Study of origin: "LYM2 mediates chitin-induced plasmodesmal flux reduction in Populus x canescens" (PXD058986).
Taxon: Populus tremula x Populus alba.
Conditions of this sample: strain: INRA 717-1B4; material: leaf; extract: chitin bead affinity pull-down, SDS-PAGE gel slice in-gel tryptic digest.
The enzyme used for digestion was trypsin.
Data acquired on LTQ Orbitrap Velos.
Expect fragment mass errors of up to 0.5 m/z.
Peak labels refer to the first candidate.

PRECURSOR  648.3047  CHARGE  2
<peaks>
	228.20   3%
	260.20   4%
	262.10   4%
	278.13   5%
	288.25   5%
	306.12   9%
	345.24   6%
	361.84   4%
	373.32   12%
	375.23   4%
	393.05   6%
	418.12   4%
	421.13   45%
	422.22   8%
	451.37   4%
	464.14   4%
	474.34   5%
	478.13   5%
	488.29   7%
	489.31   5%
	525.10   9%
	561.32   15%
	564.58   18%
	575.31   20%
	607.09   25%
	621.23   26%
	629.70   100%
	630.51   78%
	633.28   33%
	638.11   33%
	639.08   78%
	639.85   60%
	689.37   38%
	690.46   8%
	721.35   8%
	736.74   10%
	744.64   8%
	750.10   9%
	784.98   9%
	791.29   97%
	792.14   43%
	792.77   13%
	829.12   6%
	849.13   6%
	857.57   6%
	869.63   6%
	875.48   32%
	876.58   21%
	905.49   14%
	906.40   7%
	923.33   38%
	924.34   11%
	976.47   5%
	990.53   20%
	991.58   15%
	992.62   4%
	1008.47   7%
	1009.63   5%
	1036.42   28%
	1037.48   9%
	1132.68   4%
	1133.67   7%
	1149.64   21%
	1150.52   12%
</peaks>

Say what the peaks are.
260.20 → y2 +LK
373.32 → y3 +L
488.29 → y4 +D
575.31 → y5 +S
689.37 → y6 +N
345.24 → y6^2
875.48 → y7 +W
990.53 → y8 +D
564.58 → y9^2 +H
306.12 → b3 +[Gln->pyro-Glu]-QGH
421.13 → b4 +D
607.09 → b5 +W
721.35 → b6 +N
923.33 → b8 +SD
1036.42 → b9 +L
1149.64 → b10 +L
857.57 → y7-18
791.29 → b7-17
278.13 → a3
1008.47 → a9
639.08 → precursor-18^2
422.22 → b4+i
690.46 → y6+i
792.14 → b7-17+i
876.58 → y7+i
924.34 → b8+i
991.58 → y8+i
1037.48 → b9+i
1150.52 → b10+i

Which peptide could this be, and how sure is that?
1. [Gln->pyro-Glu]-QGHDWNSDLLK (0.99)

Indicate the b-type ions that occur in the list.
b3, b4, b5, b6, b8, b9 and b10.